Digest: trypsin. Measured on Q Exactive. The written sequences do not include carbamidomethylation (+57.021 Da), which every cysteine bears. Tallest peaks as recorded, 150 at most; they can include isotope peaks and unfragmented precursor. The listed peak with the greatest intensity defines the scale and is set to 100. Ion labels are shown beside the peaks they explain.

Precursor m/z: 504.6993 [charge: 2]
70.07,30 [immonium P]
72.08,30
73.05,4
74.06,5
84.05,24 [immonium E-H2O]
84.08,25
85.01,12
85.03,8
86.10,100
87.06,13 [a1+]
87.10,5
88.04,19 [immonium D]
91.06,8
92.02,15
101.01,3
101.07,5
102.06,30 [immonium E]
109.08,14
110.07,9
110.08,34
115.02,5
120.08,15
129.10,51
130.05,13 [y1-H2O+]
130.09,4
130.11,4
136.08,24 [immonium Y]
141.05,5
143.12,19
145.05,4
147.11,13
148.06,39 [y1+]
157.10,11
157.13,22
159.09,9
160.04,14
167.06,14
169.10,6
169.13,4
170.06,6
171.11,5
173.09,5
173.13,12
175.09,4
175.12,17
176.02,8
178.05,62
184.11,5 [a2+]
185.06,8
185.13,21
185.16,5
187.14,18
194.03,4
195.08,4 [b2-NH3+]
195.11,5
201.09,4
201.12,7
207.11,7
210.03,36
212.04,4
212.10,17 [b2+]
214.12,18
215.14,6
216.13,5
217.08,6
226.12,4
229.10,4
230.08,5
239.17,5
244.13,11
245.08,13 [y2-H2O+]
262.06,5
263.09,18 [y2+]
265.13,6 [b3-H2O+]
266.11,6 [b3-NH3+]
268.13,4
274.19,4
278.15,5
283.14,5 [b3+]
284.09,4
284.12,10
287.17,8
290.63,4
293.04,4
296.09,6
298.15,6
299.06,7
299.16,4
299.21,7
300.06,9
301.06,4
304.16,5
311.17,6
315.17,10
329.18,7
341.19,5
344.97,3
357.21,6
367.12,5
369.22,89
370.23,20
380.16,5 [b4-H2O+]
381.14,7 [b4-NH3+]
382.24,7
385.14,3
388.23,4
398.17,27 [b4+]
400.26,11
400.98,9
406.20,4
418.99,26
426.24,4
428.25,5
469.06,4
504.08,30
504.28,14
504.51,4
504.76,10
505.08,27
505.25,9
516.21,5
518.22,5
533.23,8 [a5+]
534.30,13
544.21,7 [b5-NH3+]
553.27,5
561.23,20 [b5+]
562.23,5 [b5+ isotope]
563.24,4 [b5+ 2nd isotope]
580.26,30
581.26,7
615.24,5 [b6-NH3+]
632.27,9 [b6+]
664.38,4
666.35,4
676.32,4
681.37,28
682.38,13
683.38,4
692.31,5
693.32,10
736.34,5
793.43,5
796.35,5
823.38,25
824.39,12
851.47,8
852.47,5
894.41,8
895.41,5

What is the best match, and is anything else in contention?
{"NPADYANDE": "99%"}